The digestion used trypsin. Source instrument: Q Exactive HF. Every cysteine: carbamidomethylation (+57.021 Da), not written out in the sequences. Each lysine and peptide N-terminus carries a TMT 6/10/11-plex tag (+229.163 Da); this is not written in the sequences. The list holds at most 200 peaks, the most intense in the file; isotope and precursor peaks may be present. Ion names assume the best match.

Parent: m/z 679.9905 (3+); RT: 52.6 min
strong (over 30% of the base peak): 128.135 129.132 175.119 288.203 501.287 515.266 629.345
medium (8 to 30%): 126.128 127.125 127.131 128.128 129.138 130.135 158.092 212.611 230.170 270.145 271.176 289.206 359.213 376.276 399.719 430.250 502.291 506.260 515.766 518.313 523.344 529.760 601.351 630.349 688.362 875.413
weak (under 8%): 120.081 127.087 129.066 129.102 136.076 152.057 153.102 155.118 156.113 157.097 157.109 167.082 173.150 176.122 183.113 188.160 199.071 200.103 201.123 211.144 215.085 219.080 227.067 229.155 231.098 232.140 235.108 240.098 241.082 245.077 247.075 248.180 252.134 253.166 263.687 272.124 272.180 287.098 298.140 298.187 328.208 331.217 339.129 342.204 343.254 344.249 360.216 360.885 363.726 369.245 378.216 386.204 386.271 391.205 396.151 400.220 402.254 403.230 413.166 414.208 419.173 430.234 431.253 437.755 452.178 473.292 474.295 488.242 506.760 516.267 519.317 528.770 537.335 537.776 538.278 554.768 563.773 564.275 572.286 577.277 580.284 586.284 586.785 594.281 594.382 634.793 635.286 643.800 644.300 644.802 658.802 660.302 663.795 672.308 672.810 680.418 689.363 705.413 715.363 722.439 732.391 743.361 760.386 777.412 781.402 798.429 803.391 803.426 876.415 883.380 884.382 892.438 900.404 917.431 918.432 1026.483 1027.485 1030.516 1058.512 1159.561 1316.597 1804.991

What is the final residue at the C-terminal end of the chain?
Arginine, symbol R.

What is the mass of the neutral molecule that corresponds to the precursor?
2036.950 Da, which is the difference m/z − 1.00728 multiplied by 3.

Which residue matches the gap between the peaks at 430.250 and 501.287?
The separation is 71.037, consistent with alanine (A) at residue mass 71.037.

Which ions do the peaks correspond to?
{"175.119": "y1 +R", "288.203": "y2 +L", "403.230": "y3 +D", "688.362": "y6 +GVE", "803.391": "y7 +D", "917.431": "y8 +N", "359.213": "b1 +E", "430.250": "b2 +A", "501.287": "b3 +A", "629.345": "b4 +Q", "760.386": "b5 +M", "875.413": "b6 +D", "157.109": "y1-18", "158.092": "y1-17", "271.176": "y2-17", "386.204": "y3-17", "900.404": "y8-17", "743.361": "b5-17", "331.217": "a1", "402.254": "a2", "473.292": "a3", "601.351": "a4", "732.391": "a5", "129.102": "internal GV-28", "157.097": "internal GV", "200.103": "internal AQ", "219.080": "internal MD-28", "227.067": "internal ED-18", "245.077": "internal ED", "247.075": "internal MD", "272.124": "internal DGV", "287.098": "internal NDG", "230.170": "intact tag", "126.128": "tag reporter", "127.125": "tag reporter", "127.131": "tag reporter", "128.128": "tag reporter", "128.135": "tag reporter", "129.132": "tag reporter", "129.138": "tag reporter", "130.135": "tag reporter", "176.122": "y1 M+1", "272.180": "y2-17 M+1", "289.206": "y2 M+1", "360.216": "b1 M+1", "431.253": "b2 M+1", "474.295": "a3 M+1", "502.291": "b3 M+1", "630.349": "b4 M+1", "689.363": "y6 M+1", "876.415": "b6 M+1", "918.432": "y8 M+1"}

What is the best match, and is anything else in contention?
EAAQMDM[Oxidation]VNDGVEDLR (confidence 0.90)

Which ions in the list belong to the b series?
b1, b2, b3, b4, b5 and b6.

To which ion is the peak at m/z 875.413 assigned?
That's b6 at m/z 875.413, in other words the first 6 residues (EAAQMD), charge 1+.

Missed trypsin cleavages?
Zero missed sites.